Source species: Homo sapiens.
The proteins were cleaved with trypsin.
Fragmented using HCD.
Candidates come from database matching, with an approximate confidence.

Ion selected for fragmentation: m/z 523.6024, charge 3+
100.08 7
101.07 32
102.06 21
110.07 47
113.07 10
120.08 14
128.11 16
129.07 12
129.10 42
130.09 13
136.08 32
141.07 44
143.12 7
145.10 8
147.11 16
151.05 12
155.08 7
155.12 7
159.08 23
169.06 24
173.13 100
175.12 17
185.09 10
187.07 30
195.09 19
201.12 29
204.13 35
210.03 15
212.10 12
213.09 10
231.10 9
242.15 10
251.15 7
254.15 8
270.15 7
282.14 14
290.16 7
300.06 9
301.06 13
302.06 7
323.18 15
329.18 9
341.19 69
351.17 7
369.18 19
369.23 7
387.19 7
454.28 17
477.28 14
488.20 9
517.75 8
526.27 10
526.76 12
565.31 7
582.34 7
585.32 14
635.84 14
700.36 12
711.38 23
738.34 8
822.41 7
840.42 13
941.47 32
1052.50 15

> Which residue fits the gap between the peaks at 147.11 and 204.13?
The observed gap, 57.02, agrees with the residue mass of glycine (G), 57.02.

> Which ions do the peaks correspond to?
147.11 -> y1 +K, 204.13 -> y2 +G, 341.19 -> y3 +H, 454.28 -> y4 +I, 582.34 -> y5 +Q, 711.38 -> y6 +E, 840.42 -> y7 +E, 941.47 -> y8 +T, 187.07 -> b2 +[Acetyl]-GS, 387.19 -> b4 +IS, 129.10 -> y1-H2O, 130.09 -> y1-NH3, 323.18 -> y3-H2O, 565.31 -> y5-NH3, 822.41 -> y7-H2O, 1052.50 -> y9-NH3, 526.27 -> y9-H2O++, 526.76 -> y9-NH3++, 169.06 -> b2-H2O, 282.14 -> b3-H2O, 369.18 -> b4-H2O, 159.08 -> a2, 329.18 -> int(SIQ), 488.20 -> int(QTEE), 101.07 -> Q immonium, 102.06 -> E immonium, 110.07 -> H immonium

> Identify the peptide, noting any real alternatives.
[Acetyl]-GSISIQTEEQIHGK - high

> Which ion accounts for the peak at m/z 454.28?
That's y4 at m/z 454.28, in other words the last 4 residues (IHGK), charge 1+.

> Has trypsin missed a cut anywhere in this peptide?
None were missed.

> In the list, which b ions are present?
b2 and b4.

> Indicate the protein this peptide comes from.
Semenogelin-2 (SEMG2, Q02383), residues 372 to 385.